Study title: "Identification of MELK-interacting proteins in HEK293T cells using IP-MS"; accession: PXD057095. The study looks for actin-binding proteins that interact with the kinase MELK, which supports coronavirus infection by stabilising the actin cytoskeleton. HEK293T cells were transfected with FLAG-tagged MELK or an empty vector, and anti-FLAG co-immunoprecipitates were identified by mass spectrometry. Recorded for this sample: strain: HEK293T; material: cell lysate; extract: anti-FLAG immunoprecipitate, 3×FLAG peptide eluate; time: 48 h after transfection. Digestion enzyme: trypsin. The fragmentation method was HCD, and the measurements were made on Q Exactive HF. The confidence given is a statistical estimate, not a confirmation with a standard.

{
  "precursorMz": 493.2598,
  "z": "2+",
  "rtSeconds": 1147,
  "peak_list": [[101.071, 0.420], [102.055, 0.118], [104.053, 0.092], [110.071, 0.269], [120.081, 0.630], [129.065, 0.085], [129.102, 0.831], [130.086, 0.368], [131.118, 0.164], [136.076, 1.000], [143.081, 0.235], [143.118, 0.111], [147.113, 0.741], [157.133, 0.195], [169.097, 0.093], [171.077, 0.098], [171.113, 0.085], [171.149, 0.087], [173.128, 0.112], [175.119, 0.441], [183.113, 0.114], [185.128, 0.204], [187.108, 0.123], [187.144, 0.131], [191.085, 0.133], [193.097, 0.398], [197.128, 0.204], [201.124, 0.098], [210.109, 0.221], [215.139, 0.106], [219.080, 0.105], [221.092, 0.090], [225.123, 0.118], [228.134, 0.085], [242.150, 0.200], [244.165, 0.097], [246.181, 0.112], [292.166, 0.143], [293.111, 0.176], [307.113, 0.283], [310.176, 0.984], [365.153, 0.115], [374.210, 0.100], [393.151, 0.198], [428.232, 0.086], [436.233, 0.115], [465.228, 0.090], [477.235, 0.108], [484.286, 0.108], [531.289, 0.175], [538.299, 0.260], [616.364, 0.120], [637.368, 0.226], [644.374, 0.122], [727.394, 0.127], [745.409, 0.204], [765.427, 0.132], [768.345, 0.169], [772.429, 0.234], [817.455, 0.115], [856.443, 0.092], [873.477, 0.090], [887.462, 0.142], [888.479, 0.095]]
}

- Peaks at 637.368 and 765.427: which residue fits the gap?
  Spacing 128.059 -> glutamine (Q), residue mass 128.059.

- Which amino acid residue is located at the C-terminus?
  Arginine (R).

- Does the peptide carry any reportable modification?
  Negative.

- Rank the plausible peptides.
  GYQVTYVR (0.98)

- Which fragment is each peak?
  Imm-Y (136.08), y1 (175.12), Imm-Q (101.07), a2 (193.10), y4 (538.30), y5 (637.37), y6 (765.43), y6-H2O++ (374.21), b2 (221.09)

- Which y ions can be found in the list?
  y1, y4, y5 and y6.

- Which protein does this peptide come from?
  Receptor-type tyrosine-protein phosphatase F (PTPRF, P10586), residues 743 to 750.